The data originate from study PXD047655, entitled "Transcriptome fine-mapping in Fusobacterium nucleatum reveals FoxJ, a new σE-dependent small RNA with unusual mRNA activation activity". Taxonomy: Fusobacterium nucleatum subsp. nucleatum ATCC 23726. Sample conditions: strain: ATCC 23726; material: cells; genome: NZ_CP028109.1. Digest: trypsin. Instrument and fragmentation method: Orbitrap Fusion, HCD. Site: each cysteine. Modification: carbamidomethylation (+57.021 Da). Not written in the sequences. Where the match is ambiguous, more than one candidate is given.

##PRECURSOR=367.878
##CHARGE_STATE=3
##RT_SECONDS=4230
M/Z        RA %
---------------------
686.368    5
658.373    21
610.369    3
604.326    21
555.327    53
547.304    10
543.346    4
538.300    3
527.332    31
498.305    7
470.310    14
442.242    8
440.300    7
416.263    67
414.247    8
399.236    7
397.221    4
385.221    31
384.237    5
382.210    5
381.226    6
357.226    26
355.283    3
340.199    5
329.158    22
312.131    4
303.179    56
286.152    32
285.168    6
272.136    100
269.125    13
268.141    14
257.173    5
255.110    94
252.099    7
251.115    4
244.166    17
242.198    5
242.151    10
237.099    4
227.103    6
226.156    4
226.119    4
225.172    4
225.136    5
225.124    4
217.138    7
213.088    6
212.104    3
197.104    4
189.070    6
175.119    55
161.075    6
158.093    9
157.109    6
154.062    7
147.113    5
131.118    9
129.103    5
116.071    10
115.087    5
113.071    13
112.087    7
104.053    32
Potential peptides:
1. DRILGMLQR: 99%
Mods: none; Molecular formula: C46H84N16O13S; Monoisotopic mass: 1100.6124 Da; Matched intensity: 75%; Backbone bonds with an ion: 7 of 8; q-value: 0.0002; Species: Fusobacterium nucleatum; Observed mass: 1100.612 Da
Assignments:
immonium M 104.053
immonium R-NH3 112.087
y1-H2O+ 157.109
y1-NH3+ 158.093
internal GM-CO 161.075
y1+ 175.119
internal GM 189.070
internal LQ 242.151
b2-NH3+ 255.110
b2+ 272.136
y2-H2O+ 285.168
y2-NH3+ 286.152
y2+ 303.179
a3+ 357.226
b3+ 385.221
y3-NH3+ 399.236
y3+ 416.263
internal RILG 440.300
a4+ 470.310
b4+ 498.305
a5+ 527.332
b5-NH3+ 538.300
y4+ 547.304
b5+ 555.327
y5+ 604.326
a6+ 658.373
b6+ 686.368